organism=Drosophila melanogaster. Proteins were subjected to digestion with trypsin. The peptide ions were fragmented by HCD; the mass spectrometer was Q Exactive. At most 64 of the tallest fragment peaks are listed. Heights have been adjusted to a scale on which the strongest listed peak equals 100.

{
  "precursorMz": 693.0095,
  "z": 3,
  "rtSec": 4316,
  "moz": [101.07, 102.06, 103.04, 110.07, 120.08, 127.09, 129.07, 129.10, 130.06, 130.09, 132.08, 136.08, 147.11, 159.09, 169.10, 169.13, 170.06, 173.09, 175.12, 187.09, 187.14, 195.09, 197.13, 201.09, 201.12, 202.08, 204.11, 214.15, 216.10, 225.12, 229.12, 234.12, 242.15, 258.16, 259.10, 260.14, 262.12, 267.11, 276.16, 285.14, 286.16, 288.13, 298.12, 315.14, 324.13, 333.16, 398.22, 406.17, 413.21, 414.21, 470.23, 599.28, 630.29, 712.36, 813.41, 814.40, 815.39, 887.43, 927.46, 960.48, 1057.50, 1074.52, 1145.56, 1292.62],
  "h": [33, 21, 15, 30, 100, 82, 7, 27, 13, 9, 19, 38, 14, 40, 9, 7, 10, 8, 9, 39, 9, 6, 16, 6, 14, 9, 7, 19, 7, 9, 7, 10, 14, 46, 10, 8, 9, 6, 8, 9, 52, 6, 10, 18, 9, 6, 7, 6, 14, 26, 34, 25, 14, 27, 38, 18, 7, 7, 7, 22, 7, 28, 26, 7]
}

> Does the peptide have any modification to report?
None to report.

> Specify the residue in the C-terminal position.
K (lysine).

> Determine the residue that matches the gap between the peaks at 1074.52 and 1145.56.
Delta = 71.04; match: alanine (A) (residue mass 71.04).

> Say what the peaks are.
147.11 -> y1+ +K, 276.16 -> y2+ +E, 413.21 -> y3+ +H, 470.23 -> y4+ +G, 599.28 -> y5+ +E, 712.36 -> y6+ +L, 813.41 -> y7+ +T, 960.48 -> y8+ +F, 1074.52 -> y9+ +N, 1145.56 -> y10+ +A, 1292.62 -> y11+ +F, 286.16 -> b2+ +VW, 414.21 -> b3+ +Q, 129.10 -> y1-H2O+, 130.09 -> y1-NH3+, 1057.50 -> y9-NH3+, 887.43 -> y16-H2O++, 258.16 -> a2+, 195.09 -> int. GH, 202.08 -> int. SN, 214.15 -> int. QL-CO, 234.12 -> int. NF-CO, 242.15 -> int. QL, 259.10 -> int. GSN, 262.12 -> int. NF, 267.11 -> int. HE, 315.14 -> int. WQ, 324.13 -> int. EGH, 333.16 -> int. NFA, 406.17 -> int. GSNF, 101.07 -> Q immonium, 102.06 -> E immonium, 110.07 -> H immonium, 120.08 -> F immonium, 159.09 -> W immonium

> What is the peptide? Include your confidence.
VWQLGSNFANFTLEGHEK, high, 99%

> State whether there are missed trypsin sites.
None.

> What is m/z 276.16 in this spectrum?
Ion y2+ is the peak at m/z 276.16: the last 2 residues (EK), charge 1+.

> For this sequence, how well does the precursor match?
Taking 693.0094 as the calculated m/z, the error equals +0.1 ppm.

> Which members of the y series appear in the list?
y1, y2, y3, y4, y5, y6, y7, y8, y9, y10 and y11.